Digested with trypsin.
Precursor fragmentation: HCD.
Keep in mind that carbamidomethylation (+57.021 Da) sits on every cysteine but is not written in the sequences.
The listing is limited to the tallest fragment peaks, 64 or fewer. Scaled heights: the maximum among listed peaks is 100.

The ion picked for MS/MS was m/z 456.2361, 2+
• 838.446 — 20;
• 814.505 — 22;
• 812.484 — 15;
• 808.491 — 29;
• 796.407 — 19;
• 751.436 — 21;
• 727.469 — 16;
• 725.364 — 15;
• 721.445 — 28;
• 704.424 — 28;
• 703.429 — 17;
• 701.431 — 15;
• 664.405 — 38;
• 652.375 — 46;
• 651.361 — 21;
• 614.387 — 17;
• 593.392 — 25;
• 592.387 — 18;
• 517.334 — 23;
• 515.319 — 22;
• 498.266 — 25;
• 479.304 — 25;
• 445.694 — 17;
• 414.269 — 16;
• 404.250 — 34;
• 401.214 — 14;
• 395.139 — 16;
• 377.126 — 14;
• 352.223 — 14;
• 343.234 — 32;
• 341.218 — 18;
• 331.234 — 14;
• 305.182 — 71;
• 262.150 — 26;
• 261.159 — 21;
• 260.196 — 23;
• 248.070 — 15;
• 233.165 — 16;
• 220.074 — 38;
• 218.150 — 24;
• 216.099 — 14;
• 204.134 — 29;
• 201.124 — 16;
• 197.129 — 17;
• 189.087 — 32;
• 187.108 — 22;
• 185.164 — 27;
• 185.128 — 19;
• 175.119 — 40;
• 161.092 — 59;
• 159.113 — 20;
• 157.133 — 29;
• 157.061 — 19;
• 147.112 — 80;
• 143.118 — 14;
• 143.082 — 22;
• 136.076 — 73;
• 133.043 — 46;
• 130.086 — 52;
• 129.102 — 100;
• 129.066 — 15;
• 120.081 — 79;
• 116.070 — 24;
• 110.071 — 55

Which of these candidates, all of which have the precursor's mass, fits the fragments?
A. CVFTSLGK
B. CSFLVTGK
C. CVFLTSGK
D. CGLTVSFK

Answer: B, CSFLVTGK. Count the b and y ions that match: 5 for A, 9 for B, 4 for C and 2 for D.

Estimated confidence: 0.99
Peak annotations:
ion	m/z
y1	147.11
y2	204.13
y3	305.18
y4	404.25
y5	517.33
y6	664.41
y7	751.44
b2	248.07
b3	395.14
y1-H2O	129.10
y1-NH3	130.09
y2-NH3	187.11
b3-H2O	377.13
a1	133.04
a2	220.07
immonium F	120.08